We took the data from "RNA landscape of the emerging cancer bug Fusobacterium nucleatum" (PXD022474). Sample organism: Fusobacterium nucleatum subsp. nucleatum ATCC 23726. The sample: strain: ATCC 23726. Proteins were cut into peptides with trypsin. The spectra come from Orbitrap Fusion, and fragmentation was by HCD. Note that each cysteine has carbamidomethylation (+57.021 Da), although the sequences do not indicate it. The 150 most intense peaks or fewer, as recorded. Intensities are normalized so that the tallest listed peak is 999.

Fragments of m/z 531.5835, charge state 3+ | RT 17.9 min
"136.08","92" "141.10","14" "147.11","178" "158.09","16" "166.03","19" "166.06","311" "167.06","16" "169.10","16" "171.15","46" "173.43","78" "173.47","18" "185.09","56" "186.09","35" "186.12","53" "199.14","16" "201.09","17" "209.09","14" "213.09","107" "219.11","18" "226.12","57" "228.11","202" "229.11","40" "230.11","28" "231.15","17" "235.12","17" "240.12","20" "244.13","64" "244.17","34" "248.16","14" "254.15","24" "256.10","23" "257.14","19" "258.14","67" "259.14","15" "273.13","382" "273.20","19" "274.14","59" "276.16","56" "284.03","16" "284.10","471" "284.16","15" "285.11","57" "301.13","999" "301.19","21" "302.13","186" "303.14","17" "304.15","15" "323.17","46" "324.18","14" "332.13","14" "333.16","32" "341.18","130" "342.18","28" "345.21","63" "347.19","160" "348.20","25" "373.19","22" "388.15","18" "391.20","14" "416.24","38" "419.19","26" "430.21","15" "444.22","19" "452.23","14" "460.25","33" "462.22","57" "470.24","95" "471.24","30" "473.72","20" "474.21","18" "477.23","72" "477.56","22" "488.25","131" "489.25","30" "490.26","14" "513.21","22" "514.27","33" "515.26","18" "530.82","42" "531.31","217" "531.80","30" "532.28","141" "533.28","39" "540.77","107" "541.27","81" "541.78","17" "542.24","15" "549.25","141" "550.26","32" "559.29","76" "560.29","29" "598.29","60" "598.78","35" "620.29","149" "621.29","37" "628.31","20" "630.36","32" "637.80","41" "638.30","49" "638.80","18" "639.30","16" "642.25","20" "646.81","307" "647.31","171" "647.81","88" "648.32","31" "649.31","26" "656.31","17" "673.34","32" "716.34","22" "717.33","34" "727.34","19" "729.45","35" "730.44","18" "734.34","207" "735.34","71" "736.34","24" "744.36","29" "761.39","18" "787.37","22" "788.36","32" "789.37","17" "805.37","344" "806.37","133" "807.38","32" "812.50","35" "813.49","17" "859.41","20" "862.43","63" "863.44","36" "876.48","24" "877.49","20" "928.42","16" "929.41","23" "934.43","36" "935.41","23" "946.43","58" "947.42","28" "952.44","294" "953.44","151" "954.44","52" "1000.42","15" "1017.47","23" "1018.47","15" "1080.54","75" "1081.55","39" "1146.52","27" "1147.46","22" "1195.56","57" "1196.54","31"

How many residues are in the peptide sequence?
Residue count: 14.

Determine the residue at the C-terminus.
The residue is lysine (K).

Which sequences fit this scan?
YHPDKFANASDAEK
Estimated confidence: 0.99

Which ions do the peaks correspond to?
[(136.08, "immonium Y"), (147.11, "y1"), (158.09, "internal AN-CO"), (185.09, "internal PD-CO"), (186.09, "internal AN"), (201.09, "internal AE"), (213.09, "internal PD"), (219.11, "internal FA"), (235.12, "internal HP"), (244.13, "internal DK"), (258.14, "y2-H2O"), (273.13, "a2"), (274.14, "a2 13C"), (276.16, "y2"), (301.13, "b2"), (302.13, "b2 13C"), (303.14, "b2 13C2"), (333.16, "internal FAN"), (341.18, "internal PDK"), (342.18, "internal PDK 13C"), (347.19, "y3"), (348.20, "y3 13C"), (430.21, "b7++"), (462.22, "y4"), (477.23, "y13+++"), (477.56, "y13+++ 13C"), (488.25, "internal PDKF"), (489.25, "internal PDKF 13C"), (490.26, "internal PDKF 13C2"), (513.21, "b4"), (540.77, "y10++"), (541.27, "y10++ 13C"), (549.25, "y5"), (550.26, "y5 13C"), (559.29, "internal PDKFA"), (560.29, "internal PDKFA 13C"), (598.29, "y11++"), (598.78, "y11++ 13C"), (620.29, "y6"), (621.29, "y6 13C"), (637.80, "y12-H2O++"), (638.30, "y12-NH3++"), (638.80, "y12-NH3++ 13C"), (639.30, "y12-NH3++ 13C2"), (646.81, "y12++"), (647.31, "y12++ 13C"), (647.81, "y12++ 13C2"), (648.32, "y12++ 13C3"), (673.34, "internal PDKFAN"), (734.34, "y7"), (735.34, "y7 13C"), (736.34, "y7 13C2"), (787.37, "y8-H2O"), (788.36, "y8-NH3"), (805.37, "y8"), (806.37, "y8 13C"), (807.38, "y8 13C2"), (859.41, "b7"), (934.43, "y9-H2O"), (935.41, "y9-NH3"), (952.44, "y9"), (953.44, "y9 13C"), (954.44, "y9 13C2"), (1080.54, "y10"), (1081.55, "y10 13C"), (1195.56, "y11")]